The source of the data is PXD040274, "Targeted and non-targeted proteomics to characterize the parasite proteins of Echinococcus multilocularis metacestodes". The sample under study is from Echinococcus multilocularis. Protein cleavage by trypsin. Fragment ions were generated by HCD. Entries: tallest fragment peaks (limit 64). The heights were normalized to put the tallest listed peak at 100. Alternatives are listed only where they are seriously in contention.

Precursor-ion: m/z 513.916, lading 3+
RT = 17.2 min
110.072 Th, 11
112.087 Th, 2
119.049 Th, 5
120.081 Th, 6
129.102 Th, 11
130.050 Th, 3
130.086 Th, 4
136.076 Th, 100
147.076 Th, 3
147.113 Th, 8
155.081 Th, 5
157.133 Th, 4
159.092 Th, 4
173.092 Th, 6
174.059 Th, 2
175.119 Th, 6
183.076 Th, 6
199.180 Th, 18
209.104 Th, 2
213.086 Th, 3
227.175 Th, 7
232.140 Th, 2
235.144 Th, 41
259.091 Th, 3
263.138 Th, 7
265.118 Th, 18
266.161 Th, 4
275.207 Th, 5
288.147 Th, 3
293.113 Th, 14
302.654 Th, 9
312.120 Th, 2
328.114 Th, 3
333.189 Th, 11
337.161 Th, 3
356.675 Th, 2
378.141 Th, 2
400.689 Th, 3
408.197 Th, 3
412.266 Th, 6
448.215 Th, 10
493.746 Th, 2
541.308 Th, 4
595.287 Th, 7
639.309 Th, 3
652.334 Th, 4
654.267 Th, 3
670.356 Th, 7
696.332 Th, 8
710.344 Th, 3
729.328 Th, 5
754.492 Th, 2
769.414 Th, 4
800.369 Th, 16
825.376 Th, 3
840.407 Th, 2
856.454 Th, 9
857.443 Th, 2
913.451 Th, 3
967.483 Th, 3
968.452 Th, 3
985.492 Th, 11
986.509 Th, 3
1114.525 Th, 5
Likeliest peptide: YVYEESVEEHKK
Assignment confidence: 99%
Modifications: none
Calculated mass: 1538.7253 Da
Intensity explained: 59%
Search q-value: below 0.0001
Protein: Expressed conserved protein (EmuJ_000573000, A0A068Y567)
Protein positions: 548-559
Species: Echinococcus multilocularis
Precursor neutral mass: 1538.726 Da
Order taken from the database: Y1-V2
Fragment annotation: [(147.113, "y1"), (275.207, "y2"), (412.266, "y3"), (541.308, "y4"), (670.356, "y5"), (769.414, "y6"), (856.454, "y7"), (985.492, "y8"), (1114.525, "y9"), (639.309, "y10^2"), (263.138, "b2"), (129.102, "y1-18"), (130.086, "y1-17"), (652.334, "y5-18"), (967.483, "y8-18"), (235.144, "a2"), (259.091, "internal EE"), (265.118, "internal YE-28"), (266.161, "internal HK"), (293.113, "internal YE"), (110.072, "imm H"), (136.076, "imm Y")]
Probably co-isolated: EAETFDTGR (2+, m/z 513.23): y1 175.119, y2 232.140, y3 333.189, y4 448.215, y5 595.287, y6 696.332, y7 825.376